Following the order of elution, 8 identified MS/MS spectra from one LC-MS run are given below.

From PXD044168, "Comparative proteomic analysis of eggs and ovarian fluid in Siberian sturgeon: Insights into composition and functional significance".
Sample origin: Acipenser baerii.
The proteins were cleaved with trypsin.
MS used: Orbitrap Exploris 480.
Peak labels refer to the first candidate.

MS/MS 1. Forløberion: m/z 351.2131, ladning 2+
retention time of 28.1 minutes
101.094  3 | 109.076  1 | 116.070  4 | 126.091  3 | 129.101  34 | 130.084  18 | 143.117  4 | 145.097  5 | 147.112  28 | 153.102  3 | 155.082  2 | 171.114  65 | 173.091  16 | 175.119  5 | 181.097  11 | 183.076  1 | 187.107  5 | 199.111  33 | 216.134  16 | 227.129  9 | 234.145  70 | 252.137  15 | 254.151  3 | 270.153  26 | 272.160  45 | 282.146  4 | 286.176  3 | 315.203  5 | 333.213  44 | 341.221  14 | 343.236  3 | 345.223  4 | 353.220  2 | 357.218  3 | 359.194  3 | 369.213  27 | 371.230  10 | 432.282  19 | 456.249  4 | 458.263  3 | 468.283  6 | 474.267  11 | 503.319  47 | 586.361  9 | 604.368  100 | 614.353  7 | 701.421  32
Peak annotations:
147.11 y1
234.15 y2
333.21 y3
432.28 y4
503.32 y5
604.37 y6
199.11 b2
369.21 b4
468.28 b5
129.10 y1-18
130.08 y1-17
216.13 y2-18
315.20 y3-18
586.36 y6-18
181.10 b2-18
252.14 b3-18
171.11 a2
341.22 a4
701.42 precursor
145.10 internal TA-28
155.08 internal TA-18
173.09 internal TA
187.11 internal VS
254.15 internal TAV-18
272.16 internal TAV
286.18 internal VVS
371.23 internal TAVV
Best match: PTAVVSK (prob. 99%)
Mods: none

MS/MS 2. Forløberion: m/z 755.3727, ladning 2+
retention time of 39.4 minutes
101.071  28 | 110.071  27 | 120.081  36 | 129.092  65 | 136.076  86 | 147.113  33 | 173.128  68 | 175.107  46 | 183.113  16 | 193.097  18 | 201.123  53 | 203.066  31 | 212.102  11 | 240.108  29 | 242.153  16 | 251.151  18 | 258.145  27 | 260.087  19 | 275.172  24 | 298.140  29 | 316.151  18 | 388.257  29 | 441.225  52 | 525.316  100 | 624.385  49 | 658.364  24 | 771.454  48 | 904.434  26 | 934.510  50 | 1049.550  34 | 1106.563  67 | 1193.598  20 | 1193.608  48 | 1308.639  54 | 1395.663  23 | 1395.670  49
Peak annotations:
147.11 y1
275.17 y2
388.26 y3
525.32 y4
624.39 y5
771.45 y6
934.51 y7
1049.55 y8
1106.56 y9
1193.60 y10
1395.66 y12
201.12 b2
316.15 b3
258.15 y2-17
183.11 b2-18
298.14 b3-18
173.13 a2
203.07 internal SD
251.15 internal HL
260.09 internal DSG
101.07 immonium Q
110.07 immonium H
120.08 immonium F
136.08 immonium Y
Best match: LSDSGDYFVHLQK selected as M+1 (prob. 99%)
Mods: none

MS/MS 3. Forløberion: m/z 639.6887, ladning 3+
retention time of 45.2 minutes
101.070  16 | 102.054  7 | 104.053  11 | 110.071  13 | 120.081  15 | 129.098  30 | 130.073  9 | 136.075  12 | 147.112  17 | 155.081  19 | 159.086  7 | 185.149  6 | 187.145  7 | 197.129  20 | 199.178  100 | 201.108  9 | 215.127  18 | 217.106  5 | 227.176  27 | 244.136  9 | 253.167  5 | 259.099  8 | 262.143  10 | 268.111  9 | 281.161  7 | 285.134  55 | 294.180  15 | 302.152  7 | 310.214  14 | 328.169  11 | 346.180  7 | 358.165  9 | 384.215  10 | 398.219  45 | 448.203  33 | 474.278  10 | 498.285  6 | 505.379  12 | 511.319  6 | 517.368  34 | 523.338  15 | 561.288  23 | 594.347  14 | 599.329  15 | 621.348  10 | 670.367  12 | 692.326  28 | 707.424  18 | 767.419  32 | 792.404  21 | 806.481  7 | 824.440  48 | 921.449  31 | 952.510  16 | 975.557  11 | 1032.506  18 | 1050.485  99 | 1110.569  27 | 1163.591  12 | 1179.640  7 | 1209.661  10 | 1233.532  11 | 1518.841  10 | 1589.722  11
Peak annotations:
498.29 y4
599.33 y5
670.37 y6
767.42 y7
384.22 y7^2
824.44 y8
952.51 y9
1110.57 y11
1518.84 y15
285.13 b2
398.22 b3
594.35 b5
707.42 b6
806.48 b7
310.21 internal IPV
101.07 immonium Q
110.07 immonium H
120.08 immonium F
Best match: FHIPVIVGTQGPATVSHR selected as M+1 (prob. 99%)
Mods: none

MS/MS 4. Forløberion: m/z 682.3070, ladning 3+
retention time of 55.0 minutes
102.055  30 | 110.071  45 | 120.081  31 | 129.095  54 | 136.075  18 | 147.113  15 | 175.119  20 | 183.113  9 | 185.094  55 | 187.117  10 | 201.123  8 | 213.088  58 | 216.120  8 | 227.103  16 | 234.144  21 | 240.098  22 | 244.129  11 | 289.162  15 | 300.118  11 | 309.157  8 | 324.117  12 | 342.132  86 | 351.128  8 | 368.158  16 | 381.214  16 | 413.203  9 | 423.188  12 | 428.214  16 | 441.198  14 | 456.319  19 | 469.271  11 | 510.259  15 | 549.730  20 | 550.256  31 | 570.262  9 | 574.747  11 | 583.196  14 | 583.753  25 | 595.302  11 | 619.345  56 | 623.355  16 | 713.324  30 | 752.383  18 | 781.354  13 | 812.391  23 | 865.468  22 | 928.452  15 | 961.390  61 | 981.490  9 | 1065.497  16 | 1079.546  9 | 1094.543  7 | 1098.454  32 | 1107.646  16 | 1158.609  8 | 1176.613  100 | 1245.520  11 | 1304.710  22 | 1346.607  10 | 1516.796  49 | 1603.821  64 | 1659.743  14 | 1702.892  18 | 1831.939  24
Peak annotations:
175.12 y1
550.26 y4
713.32 y5
812.39 y6
961.39 y7
1098.45 y8
549.73 y8^2
1245.52 y9
1659.74 y13
240.10 b2-17
368.16 b3-17
928.45 b8-18
1065.50 b9-18
110.07 immonium H
120.08 immonium F
136.08 immonium Y
Best match: QQQVDVTFHC(mmts)VYPYDR selected as M+1 (prob. 99%)
Mods: methylthio (MMTS) blocking on C10

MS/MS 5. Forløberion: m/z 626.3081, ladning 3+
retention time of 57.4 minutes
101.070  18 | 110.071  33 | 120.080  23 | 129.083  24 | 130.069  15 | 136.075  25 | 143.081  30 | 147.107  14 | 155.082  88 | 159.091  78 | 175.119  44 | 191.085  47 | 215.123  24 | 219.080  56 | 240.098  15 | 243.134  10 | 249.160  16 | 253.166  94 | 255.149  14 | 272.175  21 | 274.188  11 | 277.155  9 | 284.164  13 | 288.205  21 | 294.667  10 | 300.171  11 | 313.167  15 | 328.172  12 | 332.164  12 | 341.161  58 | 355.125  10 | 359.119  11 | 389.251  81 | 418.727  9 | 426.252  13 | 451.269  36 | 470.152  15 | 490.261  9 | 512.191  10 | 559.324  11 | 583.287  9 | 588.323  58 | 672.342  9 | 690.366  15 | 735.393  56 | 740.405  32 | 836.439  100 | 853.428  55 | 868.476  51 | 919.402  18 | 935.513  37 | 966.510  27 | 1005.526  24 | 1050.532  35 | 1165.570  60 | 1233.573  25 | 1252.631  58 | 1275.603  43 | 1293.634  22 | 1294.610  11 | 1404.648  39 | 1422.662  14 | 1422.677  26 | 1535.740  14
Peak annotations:
175.12 y1
288.21 y2
451.27 y3
588.32 y4
294.67 y4^2
735.39 y5
836.44 y6
418.73 y6^2
935.51 y7
1050.53 y8
1165.57 y9
1293.63 y10
1422.66 y11
1535.74 y12
155.08 b2
341.16 b3
583.29 b5
1275.60 y10-18
1404.65 y11-18
313.17 a3
243.13 internal LE
249.16 internal YI-28
272.18 internal WL-28
277.16 internal YI
300.17 internal WL
359.12 internal QDD
101.07 immonium Q
110.07 immonium H
120.08 immonium F
136.08 immonium Y
159.09 immonium W
Best match: GPWLEQDDVTFHYIR selected as M+1 (prob. 99%)
Mods: none

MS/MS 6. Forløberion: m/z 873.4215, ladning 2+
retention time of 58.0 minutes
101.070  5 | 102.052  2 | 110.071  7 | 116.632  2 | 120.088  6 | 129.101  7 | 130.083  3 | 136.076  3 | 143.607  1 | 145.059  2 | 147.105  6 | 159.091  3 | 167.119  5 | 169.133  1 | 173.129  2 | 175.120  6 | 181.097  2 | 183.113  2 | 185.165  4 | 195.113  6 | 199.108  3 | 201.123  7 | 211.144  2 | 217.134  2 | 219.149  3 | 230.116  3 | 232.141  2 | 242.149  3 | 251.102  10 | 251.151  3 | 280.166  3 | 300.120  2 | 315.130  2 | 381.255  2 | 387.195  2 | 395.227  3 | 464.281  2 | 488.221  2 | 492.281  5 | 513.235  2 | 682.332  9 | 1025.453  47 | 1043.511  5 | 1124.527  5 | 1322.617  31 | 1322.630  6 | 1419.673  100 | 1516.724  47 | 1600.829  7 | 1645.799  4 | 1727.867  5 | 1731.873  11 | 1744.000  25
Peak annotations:
175.12 y1
682.33 y5
1025.45 y8
513.24 y8^2
1124.53 y9
1322.62 y11
1419.67 y12
1516.72 y13
201.12 a2
167.12 internal PP-28
181.10 internal PT-18
195.11 internal PP
199.11 internal PT
251.10 internal YS
395.23 internal PPTV
492.28 internal PPPTV
136.08 immonium Y
159.09 immonium W
Best match: EVPPPTVPMDYSWAR selected as M+1 (prob. 99%)
Mods: none

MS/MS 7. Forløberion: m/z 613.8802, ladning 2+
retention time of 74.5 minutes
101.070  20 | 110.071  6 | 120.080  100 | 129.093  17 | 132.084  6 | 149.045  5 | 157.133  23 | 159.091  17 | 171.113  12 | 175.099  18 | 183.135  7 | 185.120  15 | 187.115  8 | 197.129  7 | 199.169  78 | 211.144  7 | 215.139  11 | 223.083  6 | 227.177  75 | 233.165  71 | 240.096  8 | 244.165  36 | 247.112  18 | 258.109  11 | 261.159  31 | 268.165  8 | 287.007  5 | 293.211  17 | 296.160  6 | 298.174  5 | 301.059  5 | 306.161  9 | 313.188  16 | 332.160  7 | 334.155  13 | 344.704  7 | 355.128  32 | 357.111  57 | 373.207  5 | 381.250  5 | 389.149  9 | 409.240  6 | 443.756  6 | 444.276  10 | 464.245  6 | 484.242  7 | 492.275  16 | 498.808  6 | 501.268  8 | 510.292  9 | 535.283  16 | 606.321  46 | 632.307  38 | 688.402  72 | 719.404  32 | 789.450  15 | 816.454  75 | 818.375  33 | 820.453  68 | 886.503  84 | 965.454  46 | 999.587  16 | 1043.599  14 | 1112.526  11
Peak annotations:
688.40 y6
344.70 y6^2
789.45 y7
886.50 y8
443.76 y8^2
999.59 y9
227.18 b2
296.16 internal PTP
298.17 internal SPL
332.16 internal PFS
120.08 immonium F
Best match: LLLPTPFSPLK selected as M+1 (prob. 98%)
Mods: none

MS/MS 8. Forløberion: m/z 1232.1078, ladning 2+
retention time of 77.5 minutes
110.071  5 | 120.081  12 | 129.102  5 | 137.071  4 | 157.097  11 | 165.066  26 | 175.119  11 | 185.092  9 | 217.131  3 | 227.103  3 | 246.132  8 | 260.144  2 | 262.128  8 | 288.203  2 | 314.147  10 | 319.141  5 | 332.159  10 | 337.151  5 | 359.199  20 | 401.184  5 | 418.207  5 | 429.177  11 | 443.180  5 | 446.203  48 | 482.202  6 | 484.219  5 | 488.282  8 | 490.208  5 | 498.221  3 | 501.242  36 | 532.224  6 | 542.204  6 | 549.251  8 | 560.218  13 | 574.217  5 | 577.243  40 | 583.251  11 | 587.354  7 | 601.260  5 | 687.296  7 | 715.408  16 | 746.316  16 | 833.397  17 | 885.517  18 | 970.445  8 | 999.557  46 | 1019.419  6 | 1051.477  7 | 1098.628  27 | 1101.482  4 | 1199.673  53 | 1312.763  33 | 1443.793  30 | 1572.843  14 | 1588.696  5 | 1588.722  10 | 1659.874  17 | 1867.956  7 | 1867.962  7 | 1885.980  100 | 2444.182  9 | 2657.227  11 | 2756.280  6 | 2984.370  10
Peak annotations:
175.12 y1
288.20 y2
488.28 y4
587.35 y5
715.41 y6
885.52 y8
999.56 y9
1098.63 y10
1199.67 y11
1312.76 y12
1443.79 y13
1572.84 y14
1659.87 y15
1885.98 y17
185.09 b2
332.16 b3
446.20 b4
577.24 b5
1019.42 b9
1867.96 y17-18
314.15 b3-18
429.18 b4-17
560.22 b5-17
157.10 a2
418.21 a4
549.25 a5
227.10 internal PE
443.18 internal PESE
490.21 internal PFNM
574.22 internal PESEM
120.08 immonium F
Best match: SPFNMPESEMLTVNGIQVEAIR selected as M+1 (prob. 99%)
Mods: none